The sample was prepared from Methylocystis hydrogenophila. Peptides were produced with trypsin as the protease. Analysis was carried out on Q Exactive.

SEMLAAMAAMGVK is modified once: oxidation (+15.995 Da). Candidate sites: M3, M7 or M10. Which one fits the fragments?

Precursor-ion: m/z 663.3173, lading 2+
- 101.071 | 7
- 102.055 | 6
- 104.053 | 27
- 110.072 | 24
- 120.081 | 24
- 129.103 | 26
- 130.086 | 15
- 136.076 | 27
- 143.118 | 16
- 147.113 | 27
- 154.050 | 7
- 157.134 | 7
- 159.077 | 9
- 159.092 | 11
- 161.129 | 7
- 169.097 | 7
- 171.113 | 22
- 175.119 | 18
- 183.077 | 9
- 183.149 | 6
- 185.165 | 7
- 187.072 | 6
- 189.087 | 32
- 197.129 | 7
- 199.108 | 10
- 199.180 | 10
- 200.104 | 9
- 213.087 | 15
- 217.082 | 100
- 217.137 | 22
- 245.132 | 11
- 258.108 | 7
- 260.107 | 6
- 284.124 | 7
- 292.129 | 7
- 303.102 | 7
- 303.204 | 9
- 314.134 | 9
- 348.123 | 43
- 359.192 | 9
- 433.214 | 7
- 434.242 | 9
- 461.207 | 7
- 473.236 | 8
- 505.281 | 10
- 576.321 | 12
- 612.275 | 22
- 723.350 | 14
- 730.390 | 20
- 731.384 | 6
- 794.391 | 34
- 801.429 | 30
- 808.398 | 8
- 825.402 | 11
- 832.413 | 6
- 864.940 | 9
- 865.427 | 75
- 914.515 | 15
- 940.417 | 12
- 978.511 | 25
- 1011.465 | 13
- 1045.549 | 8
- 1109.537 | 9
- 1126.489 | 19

The modified residue is M7: SEMLAAM(ox)AAMGVK. It is M7, and not M10, that fits y4+ at 434.242, y5+ at 505.281 and y6+ at 576.321. The site that agrees with b3+ at 348.123, y8+ at 794.391 and y9+ at 865.427 is M7 and not M3.

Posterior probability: 99%
Fragment annotation: 217.082 [b2+], 865.427 [y9+], 348.123 [b3+], 794.391 [y8+], 189.087 [a2+], 801.429 [y9-CH4SO+], 104.053 [imm(M)], 147.113 [y1+], 129.103 [y1-H2O+], 978.511 [y10+], 217.137 [int. ML-CO], 730.390 [y8-CH4SO+], 130.086 [y1-NH3+], 914.515 [y10-CH4SO+], 723.350 [y7+], 576.321 [y6+], 245.132 [int. ML], 505.281 [y5+], 434.242 [y4+], 303.204 [y3+], 1045.549 [y11-CH4SO+], 433.214 [y9++], 461.207 [b4+], 102.055 [imm(E)], 260.107 [int. AMG]